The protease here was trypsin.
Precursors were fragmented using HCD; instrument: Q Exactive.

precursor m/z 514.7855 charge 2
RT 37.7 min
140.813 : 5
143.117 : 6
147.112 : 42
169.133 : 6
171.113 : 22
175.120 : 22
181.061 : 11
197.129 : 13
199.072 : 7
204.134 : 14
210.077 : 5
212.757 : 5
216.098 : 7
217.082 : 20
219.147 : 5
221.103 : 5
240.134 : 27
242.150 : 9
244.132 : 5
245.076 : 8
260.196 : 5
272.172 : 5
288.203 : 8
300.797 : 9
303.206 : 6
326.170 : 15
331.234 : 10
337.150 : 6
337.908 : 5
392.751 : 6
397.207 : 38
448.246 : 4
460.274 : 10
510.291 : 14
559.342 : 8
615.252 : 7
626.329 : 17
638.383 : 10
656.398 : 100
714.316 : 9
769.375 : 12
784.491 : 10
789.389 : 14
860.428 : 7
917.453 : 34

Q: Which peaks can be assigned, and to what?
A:
mz,ion
147.112,y1
260.196,y2
331.234,y3
460.274,y4
559.342,y5
656.398,y6
784.491,y7
392.751,y7^2
245.076,b2
769.375,b7
638.383,y6-H2O
217.082,a2
326.170,internal PVE
397.207,internal PVEA
510.291,internal PVEAI

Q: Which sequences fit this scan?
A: DEKPVEAIK
Confidence in the match: almost certain, 99%
Runners-up: nothing close

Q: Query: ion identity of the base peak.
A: That's y6 at m/z 656.398, in other words the last 6 residues (PVEAIK), charge 1+.